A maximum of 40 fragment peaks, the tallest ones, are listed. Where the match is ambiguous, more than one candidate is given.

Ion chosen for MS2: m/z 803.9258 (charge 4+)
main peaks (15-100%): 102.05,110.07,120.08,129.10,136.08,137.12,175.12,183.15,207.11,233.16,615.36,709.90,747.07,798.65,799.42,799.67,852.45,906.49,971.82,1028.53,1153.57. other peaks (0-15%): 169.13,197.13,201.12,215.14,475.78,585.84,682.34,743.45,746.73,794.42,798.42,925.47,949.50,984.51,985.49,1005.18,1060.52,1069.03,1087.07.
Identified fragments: 102.05: Imm-E; 110.07: Imm-H; 136.08: Imm-Y; 175.12: y1; 615.36: y6; 743.45: y7; 799.42: precursor-NH3 4+; 799.67: precursor-NH3 4+ isotope; 852.45: y23 3+; 971.82: y26 3+; 1028.53: y28 3+; 1153.57: b21 2+
Peptide call: KAVTEQGHELSNEERNLLSVAYKNVVGAR isolated at M+1 (strong)
Modified residues: none; Elemental formula: C137H227N43O46; Share of listed intensity explained: 36%; Bonds covered: 7 of 28; Source protein: 14-3-3 protein beta/alpha (YWHAB, P31946); Protein's organism: Homo sapiens

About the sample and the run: This sample is of Homo sapiens origin. Sample conditions: material: cell lysate; method: SILAC, Q Exactive; silac pair: MCF-10A vs MCF-7. MS/MS fragmentation: HCD.